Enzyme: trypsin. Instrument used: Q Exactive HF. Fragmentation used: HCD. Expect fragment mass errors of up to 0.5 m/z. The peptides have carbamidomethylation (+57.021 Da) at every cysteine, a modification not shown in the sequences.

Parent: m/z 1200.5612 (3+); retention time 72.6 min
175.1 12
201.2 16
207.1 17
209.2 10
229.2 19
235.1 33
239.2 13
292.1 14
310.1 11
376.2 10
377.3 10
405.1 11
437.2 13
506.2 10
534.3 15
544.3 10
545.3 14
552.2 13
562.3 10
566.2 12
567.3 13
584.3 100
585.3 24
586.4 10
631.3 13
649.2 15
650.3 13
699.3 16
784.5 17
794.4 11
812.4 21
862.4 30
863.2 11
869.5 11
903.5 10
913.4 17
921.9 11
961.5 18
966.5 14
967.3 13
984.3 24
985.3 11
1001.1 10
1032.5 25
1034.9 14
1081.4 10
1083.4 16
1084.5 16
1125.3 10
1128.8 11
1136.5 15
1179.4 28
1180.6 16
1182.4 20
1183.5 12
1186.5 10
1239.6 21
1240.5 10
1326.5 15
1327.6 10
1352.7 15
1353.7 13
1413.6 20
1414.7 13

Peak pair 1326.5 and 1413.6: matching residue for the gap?
The residue matching the gap of 87.1 is serine (S), residue mass 87.0.

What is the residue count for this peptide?
33 residues.

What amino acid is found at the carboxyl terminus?
R = arginine.

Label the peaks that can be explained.
- 584.3: y6
- 862.4: y8
- 1179.4: y11
- 1032.5: y10
- 984.3: b9
- 585.3: y6 M+1
- 812.4: b7
- 1239.6: b12
- 1182.4: b11
- 1413.6: y13
- 229.2: b2
- 961.5: y9
- 913.4: b8
- 1180.6: y11 M+1
- 1083.4: b10
- 201.2: a2
- 699.3: y7
- 1326.5: y12
- 1352.7: b13
- 966.5: b9-18
- 1414.7: y13 M+1
- 1353.7: b13 M+1
- 175.1: y1
- 1183.5: b11 M+1
- 863.2: y8 M+1
- 985.3: b9 M+1
- 1327.6: y12 M+1
- 1240.5: b12 M+1
- 1001.1: b19^2+

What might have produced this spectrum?
VEMEDAHTAVVGIPHGLEDWSFFAVYDGHAGSR 99%

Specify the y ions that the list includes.
y1, y6, y7, y8, y9, y10, y11, y12 and y13.

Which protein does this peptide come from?
Protein phosphatase 1B (PPM1B, O75688), residues 34 to 66.